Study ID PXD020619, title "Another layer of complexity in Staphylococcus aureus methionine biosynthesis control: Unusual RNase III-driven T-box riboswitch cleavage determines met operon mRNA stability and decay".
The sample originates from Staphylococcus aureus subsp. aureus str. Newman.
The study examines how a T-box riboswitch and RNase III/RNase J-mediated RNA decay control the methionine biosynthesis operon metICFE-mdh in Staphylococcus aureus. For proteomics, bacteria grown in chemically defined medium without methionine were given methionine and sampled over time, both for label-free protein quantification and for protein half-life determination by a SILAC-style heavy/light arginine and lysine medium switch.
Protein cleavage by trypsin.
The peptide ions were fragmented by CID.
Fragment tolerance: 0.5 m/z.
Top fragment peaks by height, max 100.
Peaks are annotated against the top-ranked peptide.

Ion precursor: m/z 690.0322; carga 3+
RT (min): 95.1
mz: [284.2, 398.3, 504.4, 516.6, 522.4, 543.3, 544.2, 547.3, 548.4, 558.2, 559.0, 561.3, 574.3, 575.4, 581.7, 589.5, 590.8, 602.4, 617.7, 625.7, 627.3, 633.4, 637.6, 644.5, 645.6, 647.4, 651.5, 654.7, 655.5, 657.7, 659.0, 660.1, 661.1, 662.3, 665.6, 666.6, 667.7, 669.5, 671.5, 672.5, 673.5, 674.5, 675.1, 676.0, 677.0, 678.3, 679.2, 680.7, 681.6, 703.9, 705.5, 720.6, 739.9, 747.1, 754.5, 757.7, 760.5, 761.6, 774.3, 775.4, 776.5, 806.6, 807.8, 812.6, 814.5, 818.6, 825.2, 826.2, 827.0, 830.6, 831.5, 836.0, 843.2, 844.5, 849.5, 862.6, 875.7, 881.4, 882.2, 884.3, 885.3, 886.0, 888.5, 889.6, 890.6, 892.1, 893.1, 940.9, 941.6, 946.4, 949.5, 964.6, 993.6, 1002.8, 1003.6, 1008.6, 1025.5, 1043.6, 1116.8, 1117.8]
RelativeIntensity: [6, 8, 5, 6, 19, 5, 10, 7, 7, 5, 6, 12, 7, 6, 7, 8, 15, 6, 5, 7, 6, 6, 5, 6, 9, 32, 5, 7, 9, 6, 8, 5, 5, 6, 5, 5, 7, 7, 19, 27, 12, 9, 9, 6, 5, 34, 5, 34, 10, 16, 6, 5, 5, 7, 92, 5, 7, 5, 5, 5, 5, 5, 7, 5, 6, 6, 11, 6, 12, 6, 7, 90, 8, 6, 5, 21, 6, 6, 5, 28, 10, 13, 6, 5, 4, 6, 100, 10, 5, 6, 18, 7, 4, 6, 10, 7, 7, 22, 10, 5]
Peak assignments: 284.2: b3, 398.3: b4, 522.4: y12 2+, 544.2: b5-NH3, 561.3: b5, 647.4: y14 2+, 662.3: b6, 703.9: y15 2+, 705.5: y8, 754.5: y16 2+, 827.0: y17-H2O 2+, 836.0: y17 2+, 888.5: b8, 893.1: y18 2+, 949.5: y19 2+, 1043.6: y12
Potential peptides:
1. (+26.02)-SGLNYTILHPGALTNAAGSGK, fair
Observed mass: 2067.075 Da